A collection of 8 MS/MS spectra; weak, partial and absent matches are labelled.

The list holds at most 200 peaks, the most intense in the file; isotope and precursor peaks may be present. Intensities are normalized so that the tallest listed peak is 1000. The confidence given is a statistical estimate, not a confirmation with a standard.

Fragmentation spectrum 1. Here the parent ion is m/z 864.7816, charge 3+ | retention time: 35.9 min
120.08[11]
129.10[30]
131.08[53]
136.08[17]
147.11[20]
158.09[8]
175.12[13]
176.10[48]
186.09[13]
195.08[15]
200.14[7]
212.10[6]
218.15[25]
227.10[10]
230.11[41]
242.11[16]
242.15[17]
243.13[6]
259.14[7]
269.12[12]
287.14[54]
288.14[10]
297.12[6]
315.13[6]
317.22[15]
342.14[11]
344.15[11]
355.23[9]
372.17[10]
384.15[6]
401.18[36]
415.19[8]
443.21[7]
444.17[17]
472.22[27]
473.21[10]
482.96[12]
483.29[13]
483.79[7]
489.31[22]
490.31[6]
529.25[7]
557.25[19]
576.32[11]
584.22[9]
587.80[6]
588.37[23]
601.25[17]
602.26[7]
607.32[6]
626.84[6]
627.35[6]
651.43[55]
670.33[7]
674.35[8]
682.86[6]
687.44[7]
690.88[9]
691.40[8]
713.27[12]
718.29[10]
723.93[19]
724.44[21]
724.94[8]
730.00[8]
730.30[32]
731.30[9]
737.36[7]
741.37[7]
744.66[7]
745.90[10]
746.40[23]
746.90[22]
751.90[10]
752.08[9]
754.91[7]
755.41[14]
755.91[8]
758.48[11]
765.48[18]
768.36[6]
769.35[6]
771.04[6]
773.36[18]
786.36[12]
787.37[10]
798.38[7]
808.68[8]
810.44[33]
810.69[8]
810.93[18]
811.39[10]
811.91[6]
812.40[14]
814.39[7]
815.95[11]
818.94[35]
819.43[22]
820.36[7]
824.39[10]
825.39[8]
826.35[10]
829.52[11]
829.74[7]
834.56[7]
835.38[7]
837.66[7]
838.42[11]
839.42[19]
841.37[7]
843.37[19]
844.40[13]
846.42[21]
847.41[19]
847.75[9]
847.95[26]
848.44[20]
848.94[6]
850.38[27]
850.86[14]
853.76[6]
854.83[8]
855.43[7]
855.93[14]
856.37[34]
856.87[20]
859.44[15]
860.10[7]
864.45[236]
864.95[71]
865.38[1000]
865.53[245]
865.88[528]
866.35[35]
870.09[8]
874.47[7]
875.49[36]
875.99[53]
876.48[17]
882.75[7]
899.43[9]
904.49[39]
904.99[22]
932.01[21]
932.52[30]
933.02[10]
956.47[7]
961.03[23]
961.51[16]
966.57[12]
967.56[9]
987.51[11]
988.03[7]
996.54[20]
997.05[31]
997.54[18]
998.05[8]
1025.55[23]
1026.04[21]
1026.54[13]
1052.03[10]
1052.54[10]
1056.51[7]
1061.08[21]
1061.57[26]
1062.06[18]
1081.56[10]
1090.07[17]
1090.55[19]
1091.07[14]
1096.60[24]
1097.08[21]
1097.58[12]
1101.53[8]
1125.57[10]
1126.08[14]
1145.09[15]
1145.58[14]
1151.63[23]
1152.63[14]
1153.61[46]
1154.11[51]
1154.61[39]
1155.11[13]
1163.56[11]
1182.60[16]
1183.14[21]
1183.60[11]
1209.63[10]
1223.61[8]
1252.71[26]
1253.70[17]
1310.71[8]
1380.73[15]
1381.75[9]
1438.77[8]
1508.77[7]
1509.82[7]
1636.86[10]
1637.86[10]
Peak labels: 287.14 [b2], 131.08 [a1], 1154.11 [y23++ isotope], 1153.61 [y23++], 1154.61 [y23++ 2nd isotope], 875.49 [y18++], 401.18 [b3], 818.94 [y17++], 810.44 [y17-NH3++], 730.30 [b6], 129.10 [y1-H2O], 932.52 [y19++ isotope], 472.22 [b4], 1252.71 [y14], 218.15 [y2], 1096.60 [y22++], 1151.63 [y13], 746.40 [y16-NH3++], 588.37 [y6], 746.90 [y16-NH3++ isotope], 489.31 [y5], 1061.08 [y21++], 932.01 [y19++], 147.11 [y1], 996.54 [y20++], 843.37 [b7], 601.25 [b5], 444.17 [internal NAEE], 242.15 [internal AAV], 317.22 [y3], 1145.09 [y23-NH3++], 1145.58 [y23-NH3++ isotope], 1152.63 [y13 isotope], 1155.11 [y23++ 3rd isotope], 186.09 [internal GGA], 483.29 [internal IIQQ], 713.27 [b6-NH3], 966.57 [y10], 269.12 [b2-H2O], 758.48 [y8], 344.15 [internal QTGG], 576.32 [y13++], 829.52 [y9], 745.90 [y16-H2O++], 826.35 [b7-NH3], 933.02 [y19++ 2nd isotope], 1637.86 [y17 isotope], 1636.86 [y17], 288.14 [b2 isotope], 372.17 [internal EEI], 584.22 [b5-NH3], 731.30 [b6 isotope], 355.23 [internal IIQ], 690.88 [y15++], 415.19 [internal QQTG], 1223.61 [b24++], 687.44 [y7], 988.03 [y20-NH3++], 443.21 [internal AEEI], 602.26 [b5 isotope], 200.14 [y2-H2O], 956.47 [b8], 259.14 [a2], 754.91 [y16++], 626.84 [y14++], 315.13 [internal NAE], 490.31 [y5 isotope], 627.35 [y14++ isotope], 384.15 [b3-NH3], 297.12 [internal NAE-H2O]
Peptide: [Carbamidomethyl]-TQNAEEIIQQQTGGAHAAVVTAVAK - 65%
Neutral mass: 2591.323 Da

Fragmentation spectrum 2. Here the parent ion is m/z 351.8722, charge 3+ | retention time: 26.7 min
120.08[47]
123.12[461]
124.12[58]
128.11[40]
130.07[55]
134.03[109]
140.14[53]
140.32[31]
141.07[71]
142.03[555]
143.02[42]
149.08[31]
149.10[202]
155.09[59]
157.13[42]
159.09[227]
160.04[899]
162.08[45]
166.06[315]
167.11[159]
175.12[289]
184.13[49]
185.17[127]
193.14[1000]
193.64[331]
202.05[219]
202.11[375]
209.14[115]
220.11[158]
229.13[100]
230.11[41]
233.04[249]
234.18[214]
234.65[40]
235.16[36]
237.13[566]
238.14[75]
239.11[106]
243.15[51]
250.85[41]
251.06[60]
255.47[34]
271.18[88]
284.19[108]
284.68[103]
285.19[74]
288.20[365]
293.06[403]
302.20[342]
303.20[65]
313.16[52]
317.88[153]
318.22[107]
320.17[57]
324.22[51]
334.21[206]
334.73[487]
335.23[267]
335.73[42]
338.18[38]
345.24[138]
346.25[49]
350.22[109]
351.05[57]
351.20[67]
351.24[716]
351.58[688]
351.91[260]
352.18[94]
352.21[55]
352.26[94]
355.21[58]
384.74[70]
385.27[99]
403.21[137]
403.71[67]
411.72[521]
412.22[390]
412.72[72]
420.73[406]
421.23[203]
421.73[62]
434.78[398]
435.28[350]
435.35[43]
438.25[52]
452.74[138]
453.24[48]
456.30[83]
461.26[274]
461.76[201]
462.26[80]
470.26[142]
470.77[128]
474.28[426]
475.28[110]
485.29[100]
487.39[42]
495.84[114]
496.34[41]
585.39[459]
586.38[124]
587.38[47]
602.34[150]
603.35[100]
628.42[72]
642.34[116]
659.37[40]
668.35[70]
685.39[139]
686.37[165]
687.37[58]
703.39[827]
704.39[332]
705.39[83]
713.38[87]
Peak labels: 703.39 [y5], 411.72 [y6-H2O++], 474.28 [y3], 420.73 [y6++], 412.22 [y6-H2O++ isotope], 288.20 [y2], 704.39 [y5 isotope], 175.12 [y1], 461.26 [y7-H2O++], 159.09 [W immonium], 421.23 [y6++ isotope], 461.76 [y7-H2O++ isotope], 686.37 [y5-NH3], 602.34 [y4], 470.26 [y7++], 470.77 [y7++ isotope], 185.17 [a2], 475.28 [y3 isotope], 350.22 [b3], 229.13 [y3-NH3++], 603.35 [y4 isotope], 271.18 [y2-NH3], 462.26 [y7-H2O++ 2nd isotope], 412.72 [y6-H2O++ 2nd isotope], 421.73 [y6++ 2nd isotope], 687.37 [y5-NH3 isotope], 320.17 [internal VHT-H2O], 338.18 [internal VHT]
Peptide: LVHTQWLR selected as M+1 - 99%
PTMs: none | Matched intensity: 29% | Neutral mass: 1052.595 Da (M+1 peak) | Stretches of unproven order: none

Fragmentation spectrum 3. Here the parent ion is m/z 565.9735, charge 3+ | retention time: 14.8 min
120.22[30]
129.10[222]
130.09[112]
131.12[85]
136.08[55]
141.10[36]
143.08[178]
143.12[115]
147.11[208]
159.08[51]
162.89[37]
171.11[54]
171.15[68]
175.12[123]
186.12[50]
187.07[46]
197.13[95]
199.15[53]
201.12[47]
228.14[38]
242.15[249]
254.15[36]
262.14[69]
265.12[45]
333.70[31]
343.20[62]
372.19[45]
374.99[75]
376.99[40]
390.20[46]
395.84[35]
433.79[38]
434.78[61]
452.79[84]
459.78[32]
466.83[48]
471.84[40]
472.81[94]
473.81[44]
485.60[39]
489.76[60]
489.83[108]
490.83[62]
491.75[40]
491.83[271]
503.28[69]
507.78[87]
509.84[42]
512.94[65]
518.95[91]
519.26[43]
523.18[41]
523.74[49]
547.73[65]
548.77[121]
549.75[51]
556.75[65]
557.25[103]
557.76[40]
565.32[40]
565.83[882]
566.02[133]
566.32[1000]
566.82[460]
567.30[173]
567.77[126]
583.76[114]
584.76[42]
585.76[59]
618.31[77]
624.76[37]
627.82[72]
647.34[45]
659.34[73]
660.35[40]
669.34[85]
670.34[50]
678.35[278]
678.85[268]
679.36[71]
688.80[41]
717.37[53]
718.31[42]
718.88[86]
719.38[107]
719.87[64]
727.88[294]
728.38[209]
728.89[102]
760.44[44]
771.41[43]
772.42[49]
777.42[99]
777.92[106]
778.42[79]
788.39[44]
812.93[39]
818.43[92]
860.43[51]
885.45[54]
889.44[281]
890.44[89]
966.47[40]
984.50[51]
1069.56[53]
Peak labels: 727.88 [y12++], 678.35 [y11++], 678.85 [y11++ isotope], 242.15 [b3], 129.10 [y1-H2O], 728.38 [y12++ isotope], 147.11 [y1], 143.08 [b2], 130.09 [y1-NH3], 719.38 [y12-NH3++], 777.92 [y13++ isotope], 728.89 [y12++ 2nd isotope], 777.42 [y13++], 818.43 [y7], 718.88 [y12-H2O++], 669.34 [y11-H2O++], 618.31 [y5], 627.82 [y10++], 262.14 [y2], 503.28 [y4], 719.87 [y12-NH3++ isotope], 717.37 [y6], 390.20 [y3], 372.19 [y3-H2O], 812.93 [y14++], 333.70 [b7-H2O++]
Peptide: AAVVTKNH[Carbamidomethyl]TVDIQDK - 40%; or AAVVTK[Carbamidomethyl]NHTVDIQDK - 35%
Neutral mass: 1694.899 Da

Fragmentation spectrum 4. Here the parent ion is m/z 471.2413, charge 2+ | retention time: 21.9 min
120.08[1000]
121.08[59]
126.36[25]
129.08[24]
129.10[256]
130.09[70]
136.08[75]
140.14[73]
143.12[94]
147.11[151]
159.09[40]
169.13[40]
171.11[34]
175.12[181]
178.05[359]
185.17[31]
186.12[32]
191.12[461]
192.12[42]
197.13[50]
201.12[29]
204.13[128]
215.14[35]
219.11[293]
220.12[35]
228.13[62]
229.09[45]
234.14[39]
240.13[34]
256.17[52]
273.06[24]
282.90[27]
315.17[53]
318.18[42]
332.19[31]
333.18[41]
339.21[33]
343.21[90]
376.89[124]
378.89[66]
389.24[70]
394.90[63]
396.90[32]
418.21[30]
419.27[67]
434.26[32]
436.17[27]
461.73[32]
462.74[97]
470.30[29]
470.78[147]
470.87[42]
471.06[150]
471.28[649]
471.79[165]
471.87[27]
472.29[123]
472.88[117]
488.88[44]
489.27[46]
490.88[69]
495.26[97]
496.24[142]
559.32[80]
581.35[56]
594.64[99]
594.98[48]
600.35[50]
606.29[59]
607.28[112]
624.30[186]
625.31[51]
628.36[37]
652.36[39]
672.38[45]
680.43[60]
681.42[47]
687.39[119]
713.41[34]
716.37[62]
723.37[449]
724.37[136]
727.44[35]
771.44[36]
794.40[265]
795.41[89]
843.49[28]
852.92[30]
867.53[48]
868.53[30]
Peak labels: 120.08 [F immonium], 191.12 [a2], 723.37 [y6], 219.11 [b2], 794.40 [y7], 129.10 [y1-H2O], 624.30 [y5], 147.11 [y1], 496.24 [y4], 724.37 [y6 isotope], 204.13 [y2], 143.12 [internal AV-CO], 795.41 [y7 isotope], 136.08 [Y immonium], 130.09 [y1-NH3], 228.13 [internal VQ], 121.08 [F immonium isotope], 315.17 [y3-H2O], 625.31 [y5 isotope], 318.18 [b3], 192.12 [a2 isotope], 333.18 [y3], 220.12 [b2 isotope], 171.11 [internal AV], 186.12 [y2-H2O]
Peptide: FAVQYQ[Deamidated]GK - 95%
PTMs: deamidation on Q6 | Error: +2.8 ppm | Matched intensity: 47% | Neutral mass: 940.468 Da | Stretches of unproven order: none

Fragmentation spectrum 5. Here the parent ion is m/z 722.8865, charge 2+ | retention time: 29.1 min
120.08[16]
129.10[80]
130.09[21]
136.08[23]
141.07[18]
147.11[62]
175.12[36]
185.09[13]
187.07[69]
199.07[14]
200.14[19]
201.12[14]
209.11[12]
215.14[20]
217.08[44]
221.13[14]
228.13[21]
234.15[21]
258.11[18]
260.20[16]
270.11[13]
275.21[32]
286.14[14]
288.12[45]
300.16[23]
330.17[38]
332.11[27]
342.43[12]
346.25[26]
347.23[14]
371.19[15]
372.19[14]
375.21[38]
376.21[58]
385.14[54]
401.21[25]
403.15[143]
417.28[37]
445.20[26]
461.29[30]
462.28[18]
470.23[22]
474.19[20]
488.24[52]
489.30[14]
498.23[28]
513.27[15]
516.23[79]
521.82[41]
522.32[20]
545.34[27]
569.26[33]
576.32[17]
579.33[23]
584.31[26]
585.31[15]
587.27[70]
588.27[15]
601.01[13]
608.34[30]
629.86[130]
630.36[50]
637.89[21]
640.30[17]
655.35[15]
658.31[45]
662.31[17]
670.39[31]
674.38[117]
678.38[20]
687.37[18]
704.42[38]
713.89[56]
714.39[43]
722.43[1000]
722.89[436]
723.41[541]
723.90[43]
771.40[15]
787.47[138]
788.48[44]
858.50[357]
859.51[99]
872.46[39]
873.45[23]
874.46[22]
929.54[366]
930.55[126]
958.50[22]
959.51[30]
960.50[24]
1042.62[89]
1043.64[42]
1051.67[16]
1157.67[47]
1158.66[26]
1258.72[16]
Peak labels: 722.89 [precursor++], 929.54 [y9], 858.50 [y8], 403.15 [b4], 787.47 [y7], 629.86 [y12++], 930.55 [y9 isotope], 674.38 [y6], 859.51 [y8 isotope], 1042.62 [y10], 129.10 [y1-H2O], 516.23 [b5], 587.27 [b6], 187.07 [b2], 147.11 [y1], 713.89 [precursor-H2O++], 385.14 [b4-H2O], 488.24 [a5], 630.36 [y12++ isotope], 1157.67 [y11], 658.31 [b7], 288.12 [b3], 217.08 [internal DT], 788.48 [y7 isotope], 714.39 [precursor-H2O++ isotope], 521.82 [y10++], 330.17 [internal TDL], 417.28 [y4], 569.26 [b6-H2O], 275.21 [y2], 498.23 [b5-H2O], 545.34 [y5], 332.11 [internal DTD], 346.25 [y3], 445.20 [internal DTDL], 401.21 [internal TDLA], 300.16 [internal DLA], 579.33 [y11++], 130.09 [y1-NH3], 522.32 [y10++ isotope], 200.14 [internal AK], 258.11 [internal EQ], 687.37 [y13++], 640.30 [b7-H2O], 1258.72 [y12], 771.40 [b8], 371.19 [internal LEQ], 199.07 [internal DT-H2O], 270.11 [b3-H2O]
Peptide: ADTDLAALEQAAKK - 99%
PTMs: none | Error: +1.1 ppm | Matched intensity: 57% | Neutral mass: 1443.758 Da | Stretches of unproven order: none

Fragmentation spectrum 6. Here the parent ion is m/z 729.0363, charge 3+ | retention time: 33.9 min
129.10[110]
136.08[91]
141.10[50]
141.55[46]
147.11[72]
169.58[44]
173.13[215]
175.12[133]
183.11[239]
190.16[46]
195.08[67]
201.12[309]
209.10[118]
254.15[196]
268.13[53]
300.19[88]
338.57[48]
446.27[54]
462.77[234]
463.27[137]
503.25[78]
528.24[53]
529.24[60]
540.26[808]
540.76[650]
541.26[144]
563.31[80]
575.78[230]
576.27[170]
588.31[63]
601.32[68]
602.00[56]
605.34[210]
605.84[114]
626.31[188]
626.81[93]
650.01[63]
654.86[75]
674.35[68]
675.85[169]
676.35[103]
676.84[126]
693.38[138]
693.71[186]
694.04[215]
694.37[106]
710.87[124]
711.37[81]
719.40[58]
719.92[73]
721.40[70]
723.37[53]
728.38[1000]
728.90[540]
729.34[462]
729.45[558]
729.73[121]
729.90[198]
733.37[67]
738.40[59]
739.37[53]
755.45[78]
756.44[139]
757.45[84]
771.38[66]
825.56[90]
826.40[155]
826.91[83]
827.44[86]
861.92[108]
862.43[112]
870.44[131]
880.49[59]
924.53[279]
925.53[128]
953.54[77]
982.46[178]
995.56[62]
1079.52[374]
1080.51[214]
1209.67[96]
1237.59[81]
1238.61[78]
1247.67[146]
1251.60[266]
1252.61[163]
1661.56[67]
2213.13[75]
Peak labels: 201.12 [b2], 1251.60 [y11], 183.11 [b2-H2O], 173.13 [a2], 626.31 [y11++], 826.40 [y15++], 175.12 [y1], 870.44 [b16++], 676.84 [y12++], 862.43 [y16++ isotope], 861.92 [y16++], 626.81 [y11++ isotope], 136.08 [Y immonium], 300.19 [b3], 826.91 [y15++ isotope], 733.37 [y13++], 528.24 [y9++], 723.37 [precursor-NH3+++]
Peptide: SLVYAGELTPVQTEH[Carbamidomethyl]GDGVR - 50%; or SLVYAGELTPVQTE[Carbamidomethyl]HGDGVR - 15%; or SLVYAGELTPVQTEHGD[Carbamidomethyl]GVR - 5%
Neutral mass: 2184.087 Da

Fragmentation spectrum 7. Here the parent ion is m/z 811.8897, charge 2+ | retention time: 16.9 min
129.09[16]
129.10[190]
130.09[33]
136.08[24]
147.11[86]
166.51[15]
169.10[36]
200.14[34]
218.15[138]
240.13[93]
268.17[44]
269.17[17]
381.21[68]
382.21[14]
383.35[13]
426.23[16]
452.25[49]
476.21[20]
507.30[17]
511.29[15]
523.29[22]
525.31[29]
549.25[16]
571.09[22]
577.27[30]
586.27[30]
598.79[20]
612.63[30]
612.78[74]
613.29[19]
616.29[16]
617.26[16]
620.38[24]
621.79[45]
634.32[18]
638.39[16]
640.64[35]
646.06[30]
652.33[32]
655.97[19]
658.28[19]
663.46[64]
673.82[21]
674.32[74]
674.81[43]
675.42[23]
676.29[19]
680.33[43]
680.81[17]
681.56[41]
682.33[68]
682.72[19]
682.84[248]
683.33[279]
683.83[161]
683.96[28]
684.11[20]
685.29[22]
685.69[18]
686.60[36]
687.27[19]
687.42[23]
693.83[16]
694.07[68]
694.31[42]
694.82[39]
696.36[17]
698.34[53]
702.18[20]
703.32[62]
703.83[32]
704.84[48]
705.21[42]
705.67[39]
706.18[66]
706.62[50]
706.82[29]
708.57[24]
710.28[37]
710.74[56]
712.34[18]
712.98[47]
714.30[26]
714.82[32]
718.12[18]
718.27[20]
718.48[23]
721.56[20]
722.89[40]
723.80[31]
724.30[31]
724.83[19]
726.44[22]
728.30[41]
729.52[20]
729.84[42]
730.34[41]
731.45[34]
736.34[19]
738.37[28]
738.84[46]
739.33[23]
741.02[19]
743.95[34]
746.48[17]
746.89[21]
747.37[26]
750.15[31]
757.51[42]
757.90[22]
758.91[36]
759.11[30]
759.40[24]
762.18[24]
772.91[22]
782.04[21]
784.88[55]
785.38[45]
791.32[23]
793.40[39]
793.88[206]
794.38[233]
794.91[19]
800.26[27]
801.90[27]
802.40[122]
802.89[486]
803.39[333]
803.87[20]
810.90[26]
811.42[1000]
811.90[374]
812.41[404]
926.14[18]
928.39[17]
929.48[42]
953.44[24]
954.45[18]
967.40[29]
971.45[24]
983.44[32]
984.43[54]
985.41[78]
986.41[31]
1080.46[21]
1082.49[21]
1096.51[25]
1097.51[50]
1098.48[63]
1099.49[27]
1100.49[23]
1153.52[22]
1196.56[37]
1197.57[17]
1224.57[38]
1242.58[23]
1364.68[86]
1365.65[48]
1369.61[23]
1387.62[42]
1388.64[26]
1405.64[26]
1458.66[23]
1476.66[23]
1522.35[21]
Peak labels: 802.89 [precursor-H2O++], 811.90 [precursor++], 803.39 [precursor-H2O++ isotope], 683.33 [y13++], 129.10 [y1-H2O], 683.83 [y13++ isotope], 218.15 [y2], 240.13 [b2-H2O], 147.11 [y1], 985.41 [y9], 612.78 [b12-H2O++], 674.32 [y13-H2O++], 381.21 [y3], 1098.48 [y10], 703.32 [b13++], 452.25 [y4], 1365.65 [y13], 738.84 [b14++], 621.79 [b12++], 268.17 [internal PAV], 674.81 [y13-H2O++ isotope], 694.31 [b13-H2O++], 1387.62 [b13-H2O], 729.84 [b14-H2O++], 730.34 [b14-H2O++ isotope], 1224.57 [b12-H2O], 169.10 [internal PA], 200.14 [y2-H2O], 130.09 [y1-NH3], 652.33 [y6], 703.83 [b13++ isotope], 577.27 [b11-H2O++], 586.27 [b11++], 967.40 [y9-H2O], 525.31 [b5], 738.37 [y14-H2O++], 1099.49 [y10 isotope], 1405.64 [b13], 747.37 [y14++], 953.44 [b9-H2O], 136.08 [Y immonium], 971.45 [b9], 620.38 [b6-H2O], 1242.58 [b12], 791.32 [y7], 1476.66 [b14], 1458.66 [b14-H2O], 1153.52 [b11-H2O], 523.29 [y5], 1080.46 [y10-H2O], 1082.49 [b10-H2O], 613.29 [b12-H2O++ isotope], 954.45 [b9-H2O isotope], 634.32 [y6-H2O], 269.17 [internal PAV isotope], 928.39 [y8], 507.30 [b5-H2O], 426.23 [b4], 638.39 [b6], 382.21 [y3 isotope]
Peptide: EKPAVLGHDEAAYAK, carrying an aluminium ion in place of three protons (+23.958 Da) at an undetermined site - 90%
Neutral mass: 1621.765 Da

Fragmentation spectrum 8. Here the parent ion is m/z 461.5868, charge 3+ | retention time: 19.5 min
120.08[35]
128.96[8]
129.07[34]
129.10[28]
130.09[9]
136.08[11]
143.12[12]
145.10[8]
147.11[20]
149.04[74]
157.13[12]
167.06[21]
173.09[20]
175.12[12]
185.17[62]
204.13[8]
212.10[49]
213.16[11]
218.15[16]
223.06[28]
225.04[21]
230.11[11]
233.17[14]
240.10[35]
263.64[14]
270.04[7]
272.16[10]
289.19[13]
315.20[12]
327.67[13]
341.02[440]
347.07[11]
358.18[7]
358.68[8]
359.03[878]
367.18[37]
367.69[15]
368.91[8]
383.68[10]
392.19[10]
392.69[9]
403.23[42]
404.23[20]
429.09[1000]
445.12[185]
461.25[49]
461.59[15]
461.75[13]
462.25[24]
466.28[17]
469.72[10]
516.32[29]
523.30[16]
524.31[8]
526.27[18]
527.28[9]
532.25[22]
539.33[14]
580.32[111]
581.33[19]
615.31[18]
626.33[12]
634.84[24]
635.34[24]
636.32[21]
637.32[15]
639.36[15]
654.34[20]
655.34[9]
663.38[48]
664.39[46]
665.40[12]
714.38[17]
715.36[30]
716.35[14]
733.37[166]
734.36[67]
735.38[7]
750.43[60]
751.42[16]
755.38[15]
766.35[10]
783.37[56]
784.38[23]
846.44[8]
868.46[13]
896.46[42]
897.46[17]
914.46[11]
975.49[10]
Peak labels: 750.43 [y7-NH3], 896.46 [b8-H2O], 129.10 [y1-H2O], 635.34 [y11++ isotope], 634.84 [y11++], 147.11 [y1], 615.31 [b5], 526.27 [b9++], 897.46 [b8-H2O isotope], 714.38 [b6], 751.42 [y7-NH3 isotope], 218.15 [y2], 539.33 [y5], 914.46 [b8], 130.09 [y1-NH3]
Peptide: ITREDVEAHLAK selected as M+1 - 90%
PTMs: none | Matched intensity: 7% | Neutral mass: 1381.739 Da (M+1 peak) | Stretches of unproven order: T2-D5

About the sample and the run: Proteins were proteolysed with trypsin. These are HCD spectra acquired on LTQ Orbitrap Elite.